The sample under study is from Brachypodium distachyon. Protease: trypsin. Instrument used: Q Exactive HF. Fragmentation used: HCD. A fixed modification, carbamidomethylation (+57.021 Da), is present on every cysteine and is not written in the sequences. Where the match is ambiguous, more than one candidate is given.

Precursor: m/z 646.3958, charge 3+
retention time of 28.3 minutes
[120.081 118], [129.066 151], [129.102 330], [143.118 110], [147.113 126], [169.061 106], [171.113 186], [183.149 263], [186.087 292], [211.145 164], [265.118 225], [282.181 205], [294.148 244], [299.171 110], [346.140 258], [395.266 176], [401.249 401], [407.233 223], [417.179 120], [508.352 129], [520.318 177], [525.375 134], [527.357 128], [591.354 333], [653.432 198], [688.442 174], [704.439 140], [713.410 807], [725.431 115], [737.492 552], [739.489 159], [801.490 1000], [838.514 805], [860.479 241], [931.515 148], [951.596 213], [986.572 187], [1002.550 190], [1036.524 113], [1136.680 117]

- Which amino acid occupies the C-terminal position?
  Lysine (K)

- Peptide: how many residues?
  It contains 20 residues.

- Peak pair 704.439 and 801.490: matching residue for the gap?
  The two peaks differ by 97.051; this matches proline (P), residue mass 97.053.

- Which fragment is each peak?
  801.490 y7+
838.514 b10+
737.492 y7-CH4SO+
401.249 y7++
591.354 y5+
129.102 y1-H2O+
186.087 internal-GQ
294.148 y2+
407.233 y3+
951.596 b11+
282.181 b3-NH3+
653.432 b7+
986.572 y9+
171.113 internal-VA
520.318 y4+
395.266 b4-NH3+
211.145 b2-NH3+
129.066 internal-GA
704.439 y6+
525.375 b5+
508.352 b5-NH3+
527.357 y5-CH4SO+
147.113 y1+
1136.680 b13+
299.171 internal-IGQ
143.118 internal-VA-CO

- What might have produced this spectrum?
  KVAILGAAGGIGQPLALLM(ox)K (0.99)